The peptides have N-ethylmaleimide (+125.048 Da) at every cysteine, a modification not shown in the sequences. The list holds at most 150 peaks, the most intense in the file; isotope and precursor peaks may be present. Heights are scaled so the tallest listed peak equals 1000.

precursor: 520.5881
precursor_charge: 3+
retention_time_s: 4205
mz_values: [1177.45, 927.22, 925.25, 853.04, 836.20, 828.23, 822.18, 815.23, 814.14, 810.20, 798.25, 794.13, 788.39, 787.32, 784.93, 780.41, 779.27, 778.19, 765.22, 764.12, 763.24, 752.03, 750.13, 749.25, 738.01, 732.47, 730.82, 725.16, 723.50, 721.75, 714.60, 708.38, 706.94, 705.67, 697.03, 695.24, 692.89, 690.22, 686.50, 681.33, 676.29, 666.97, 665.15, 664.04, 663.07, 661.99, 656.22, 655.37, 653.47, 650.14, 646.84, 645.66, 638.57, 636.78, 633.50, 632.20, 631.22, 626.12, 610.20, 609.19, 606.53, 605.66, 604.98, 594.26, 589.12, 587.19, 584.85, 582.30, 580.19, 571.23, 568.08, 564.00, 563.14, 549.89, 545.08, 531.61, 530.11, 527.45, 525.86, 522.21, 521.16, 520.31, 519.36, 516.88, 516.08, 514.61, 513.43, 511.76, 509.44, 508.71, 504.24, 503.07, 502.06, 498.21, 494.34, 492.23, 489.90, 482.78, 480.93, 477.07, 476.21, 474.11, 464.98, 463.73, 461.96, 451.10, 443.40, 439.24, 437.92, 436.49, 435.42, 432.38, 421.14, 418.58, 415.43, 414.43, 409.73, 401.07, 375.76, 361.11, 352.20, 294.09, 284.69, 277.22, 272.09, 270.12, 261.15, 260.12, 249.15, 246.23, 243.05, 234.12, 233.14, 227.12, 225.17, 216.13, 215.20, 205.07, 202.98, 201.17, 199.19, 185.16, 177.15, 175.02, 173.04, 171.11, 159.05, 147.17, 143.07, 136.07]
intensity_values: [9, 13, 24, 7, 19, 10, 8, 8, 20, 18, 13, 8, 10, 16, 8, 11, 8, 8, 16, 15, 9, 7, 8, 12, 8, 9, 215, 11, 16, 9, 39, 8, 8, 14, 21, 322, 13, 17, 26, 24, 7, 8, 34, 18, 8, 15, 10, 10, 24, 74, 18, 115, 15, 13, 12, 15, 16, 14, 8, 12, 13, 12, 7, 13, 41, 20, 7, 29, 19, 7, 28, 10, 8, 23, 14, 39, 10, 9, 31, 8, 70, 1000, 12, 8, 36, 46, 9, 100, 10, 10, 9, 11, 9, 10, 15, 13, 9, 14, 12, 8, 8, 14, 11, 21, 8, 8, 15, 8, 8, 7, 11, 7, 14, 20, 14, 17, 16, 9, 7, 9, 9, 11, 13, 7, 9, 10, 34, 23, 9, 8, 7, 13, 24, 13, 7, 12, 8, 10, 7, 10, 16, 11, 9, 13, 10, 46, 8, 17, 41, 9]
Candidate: VAVLDHDIEFMDR
Certainty: 99%
Alternatives: nothing close
Modified residues: none | Chemical formula: C68H106N18O22S | Monoisotopic mass: 1558.7450 Da | Error: -1.6 ppm | Measured neutral mass: 1558.742 Da | Order taken from the database: I8-E9, M11-D12
Assigned peaks: a2 at 143.07 | b2 at 171.11 | y1 at 175.02 | b3 at 270.12 | y3 at 421.14 | b5 at 498.21 | p-H2O+++ at 514.61 | y8++ at 531.61 | y4 at 568.08 | y9++ at 589.12 | y10++ at 645.66 | y11-H2O++ at 686.50 | y11++ at 695.24 | y12++ at 730.82 | y6 at 810.20 | y7 at 925.25 | y9 at 1177.45

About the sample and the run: The protease here was trypsin. Note that the data were acquired on Orbitrap Fusion Lumos with HCD fragmentation. Fragment masses are of low resolution, good to about 0.5 m/z.